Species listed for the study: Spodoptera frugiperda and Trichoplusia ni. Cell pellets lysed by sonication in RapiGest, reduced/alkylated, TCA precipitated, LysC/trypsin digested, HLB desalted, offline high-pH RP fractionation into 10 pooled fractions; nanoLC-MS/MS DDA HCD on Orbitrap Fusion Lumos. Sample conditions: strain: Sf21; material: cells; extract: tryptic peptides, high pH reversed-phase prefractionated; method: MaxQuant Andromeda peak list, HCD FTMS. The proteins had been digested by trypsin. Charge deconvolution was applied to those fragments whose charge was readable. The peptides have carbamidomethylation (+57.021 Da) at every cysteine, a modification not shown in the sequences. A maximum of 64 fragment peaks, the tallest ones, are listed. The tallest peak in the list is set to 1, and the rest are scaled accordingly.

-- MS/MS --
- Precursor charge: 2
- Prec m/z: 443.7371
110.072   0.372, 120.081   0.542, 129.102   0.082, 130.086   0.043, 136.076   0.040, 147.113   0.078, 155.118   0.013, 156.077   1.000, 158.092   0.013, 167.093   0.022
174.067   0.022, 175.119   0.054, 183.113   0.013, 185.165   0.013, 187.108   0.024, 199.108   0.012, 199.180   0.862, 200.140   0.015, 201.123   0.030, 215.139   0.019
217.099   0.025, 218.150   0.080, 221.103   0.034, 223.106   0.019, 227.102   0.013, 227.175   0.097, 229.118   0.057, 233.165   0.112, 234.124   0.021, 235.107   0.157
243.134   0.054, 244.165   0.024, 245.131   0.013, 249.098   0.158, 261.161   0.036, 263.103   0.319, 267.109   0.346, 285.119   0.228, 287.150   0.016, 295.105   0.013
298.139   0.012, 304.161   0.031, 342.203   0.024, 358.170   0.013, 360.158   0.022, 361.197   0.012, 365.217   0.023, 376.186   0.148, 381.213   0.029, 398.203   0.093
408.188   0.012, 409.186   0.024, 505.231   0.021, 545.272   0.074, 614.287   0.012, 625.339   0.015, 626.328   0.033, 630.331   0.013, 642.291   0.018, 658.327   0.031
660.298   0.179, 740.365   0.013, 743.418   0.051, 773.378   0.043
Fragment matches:
110.072 Imm-H
120.081 Imm-F
156.077 y1
199.180 a2
201.123 internal ID-28
215.139 internal LE-28
227.175 b2
229.118 internal ID
233.165 internal FL-28
235.107 internal DF-28
243.134 internal LE
261.161 internal FL
263.103 internal DF
267.109 y2-18
285.119 y2
342.203 b3
376.186 internal IDF
398.203 y3
505.231 internal DFLE
545.272 y4
642.291 y5-18
660.298 y5
773.378 y6
Putative IDs:
- LIDFLEH - 0.99
PTMs: none
Monoisotopic mass: 885.4596 Da
Bond coverage: 6 of 6
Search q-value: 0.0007
Precursor neutral mass: 885.460 Da
Termini: one end was not made by the enzyme